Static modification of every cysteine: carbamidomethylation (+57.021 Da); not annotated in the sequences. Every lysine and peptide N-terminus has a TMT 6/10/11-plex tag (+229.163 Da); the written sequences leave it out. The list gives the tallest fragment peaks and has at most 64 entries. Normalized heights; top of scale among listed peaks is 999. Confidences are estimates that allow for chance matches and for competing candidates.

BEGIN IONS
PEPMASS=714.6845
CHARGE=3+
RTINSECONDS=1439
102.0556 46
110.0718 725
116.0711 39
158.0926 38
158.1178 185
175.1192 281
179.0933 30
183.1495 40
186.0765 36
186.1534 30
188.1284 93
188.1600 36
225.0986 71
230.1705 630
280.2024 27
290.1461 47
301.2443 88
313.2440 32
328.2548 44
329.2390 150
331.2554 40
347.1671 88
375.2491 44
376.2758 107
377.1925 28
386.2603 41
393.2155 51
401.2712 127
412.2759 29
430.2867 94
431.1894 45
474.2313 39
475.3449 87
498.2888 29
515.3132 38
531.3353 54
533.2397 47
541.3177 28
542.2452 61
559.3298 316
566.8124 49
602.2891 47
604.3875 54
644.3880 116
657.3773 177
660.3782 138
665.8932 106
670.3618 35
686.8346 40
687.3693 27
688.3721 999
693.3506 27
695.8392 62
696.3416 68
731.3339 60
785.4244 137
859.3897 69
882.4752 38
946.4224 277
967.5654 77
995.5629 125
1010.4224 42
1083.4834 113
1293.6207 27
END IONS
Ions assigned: 175.1192: y1 +R; 290.1461: y2 +D; 1010.4224: y8; 329.2390: b1 +V; 430.2867: b2 +T; 559.3298: b3 +E; 688.3721: b4 +E; 785.4244: b5 +P; 882.4752: b6 +P; 995.5629: b7 +I; 566.8124: b8 2+ +H; 158.0926: y1-NH3; 474.2313: y4-CH4SO; 602.2891: y5-CH4SO; 731.3339: y6-CH4SO; 859.3897: y7-CH4SO; 946.4224: y8-CH4SO; 1083.4834: y9-CH4SO; 1293.6207: y11-CH4SO; 412.2759: b2-H2O; 541.3177: b3-H2O; 670.3618: b4-H2O; 301.2443: a1; 531.3353: a3; 660.3782: a4; 967.5654: a7; 693.3506: precursor-CH4SO 3+; 225.0986: internal HS; 102.0556: imm E; 110.0718: imm H; 230.1705: tag ion
Peptide: VTEEPPIHSQEQTM(ox)DR
Match probability: 99%
Mods: oxidation on M14 | Precursor error: +2.6 ppm | Intensity explained: 70% | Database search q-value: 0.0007 | Measured neutral mass: 2141.032 Da

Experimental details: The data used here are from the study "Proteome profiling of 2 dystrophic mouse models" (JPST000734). Sampled organism(s): Mus musculus. Conditions of this sample: strain: C57BL/6 background; material: tibialis anterior muscle; health: mixed: healthy and Duchenne muscular dystrophy models; multiplexed genotypes: wild type, mdx, mdx52 (3 mice each); fraction: IEF fraction 39. Digestion: trypsin. Fragmentation: HCD; instrument: Q Exactive.